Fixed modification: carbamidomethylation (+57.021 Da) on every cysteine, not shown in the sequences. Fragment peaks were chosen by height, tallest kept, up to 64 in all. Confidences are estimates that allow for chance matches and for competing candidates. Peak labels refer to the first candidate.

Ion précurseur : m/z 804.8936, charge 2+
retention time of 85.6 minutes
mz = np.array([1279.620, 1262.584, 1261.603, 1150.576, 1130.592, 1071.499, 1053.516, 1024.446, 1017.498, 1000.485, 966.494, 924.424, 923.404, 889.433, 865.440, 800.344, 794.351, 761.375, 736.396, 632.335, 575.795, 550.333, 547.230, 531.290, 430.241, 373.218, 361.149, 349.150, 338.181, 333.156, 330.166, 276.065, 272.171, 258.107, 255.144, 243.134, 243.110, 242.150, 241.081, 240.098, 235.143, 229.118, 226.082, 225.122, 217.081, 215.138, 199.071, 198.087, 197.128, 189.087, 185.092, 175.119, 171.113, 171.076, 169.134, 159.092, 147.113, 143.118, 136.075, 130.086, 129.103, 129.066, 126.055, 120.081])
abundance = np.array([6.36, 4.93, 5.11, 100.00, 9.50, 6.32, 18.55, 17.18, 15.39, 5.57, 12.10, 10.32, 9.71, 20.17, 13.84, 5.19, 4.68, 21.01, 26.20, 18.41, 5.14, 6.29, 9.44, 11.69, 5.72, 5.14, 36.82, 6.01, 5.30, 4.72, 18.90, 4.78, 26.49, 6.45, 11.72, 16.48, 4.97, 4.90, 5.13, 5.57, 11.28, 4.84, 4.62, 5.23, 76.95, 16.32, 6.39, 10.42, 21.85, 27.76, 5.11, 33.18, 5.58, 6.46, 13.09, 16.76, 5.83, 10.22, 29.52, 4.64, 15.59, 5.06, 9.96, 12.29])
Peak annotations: 175.119 y1 +R, 338.181 y2 +Y, 550.333 y4 +VI, 736.396 y6 +GE, 865.440 y7 +E, 966.494 y8 +T, 1053.516 y9 +S, 1150.576 y10 +P, 575.795 y10++, 1279.620 y11 +E, 761.375 y13++ +EI, 217.081 b2 +SE, 330.166 b3 +I, 1261.603 y11-H2O, 1262.584 y11-NH3, 199.071 b2-H2O, 189.087 a2, 185.092 int PS, 215.138 int EI-CO, 225.122 int EI-H2O, 229.118 int EV, 243.134 int EI, 136.075 immonium Y
Leading candidate: SEIEPSTEGEVIYR
How sure: 0.99
Formula: C69H109N17O27; Share of listed intensity explained: 52%; Backbone bonds with an ion: 11 of 13; From protein: Laminin subunit beta-2 (LAMB2, P55268); Measured neutral mass: 1607.773 Da; Residues whose order the peaks leave open: G9-E10, V11-I12

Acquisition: In terms of species, the sample is from Homo sapiens. Ions fragmented via HCD.